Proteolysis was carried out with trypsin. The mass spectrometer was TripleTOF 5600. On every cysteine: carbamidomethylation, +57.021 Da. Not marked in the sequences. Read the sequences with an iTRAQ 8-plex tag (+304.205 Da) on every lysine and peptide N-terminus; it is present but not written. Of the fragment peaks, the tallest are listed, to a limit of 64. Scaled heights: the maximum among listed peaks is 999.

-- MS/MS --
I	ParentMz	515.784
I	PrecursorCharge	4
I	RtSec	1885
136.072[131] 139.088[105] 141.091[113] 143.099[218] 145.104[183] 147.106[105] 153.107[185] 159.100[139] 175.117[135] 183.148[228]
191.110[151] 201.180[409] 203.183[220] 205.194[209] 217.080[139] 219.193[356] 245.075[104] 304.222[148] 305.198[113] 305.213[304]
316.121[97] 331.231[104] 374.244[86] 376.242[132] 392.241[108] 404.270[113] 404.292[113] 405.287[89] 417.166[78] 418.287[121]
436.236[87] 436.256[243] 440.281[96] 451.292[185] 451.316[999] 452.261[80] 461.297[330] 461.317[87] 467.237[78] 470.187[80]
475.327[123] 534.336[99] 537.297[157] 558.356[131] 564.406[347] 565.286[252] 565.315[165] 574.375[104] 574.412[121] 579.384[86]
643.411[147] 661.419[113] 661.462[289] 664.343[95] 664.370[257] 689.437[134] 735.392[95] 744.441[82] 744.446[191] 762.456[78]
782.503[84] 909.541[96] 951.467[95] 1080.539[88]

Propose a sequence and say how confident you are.
MEVATDEAFTPIK (0.99)

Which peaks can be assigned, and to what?
- 451.316: y1
- 564.406: y2
- 305.213: intact tag
- 661.462: y3
- 664.370: b3
- 565.286: b2
- 436.256: b1
- 537.297: a2
- 331.231: y3++
- 735.392: b4
- 951.467: b6
- 1080.539: b7
- 417.166: int ATDE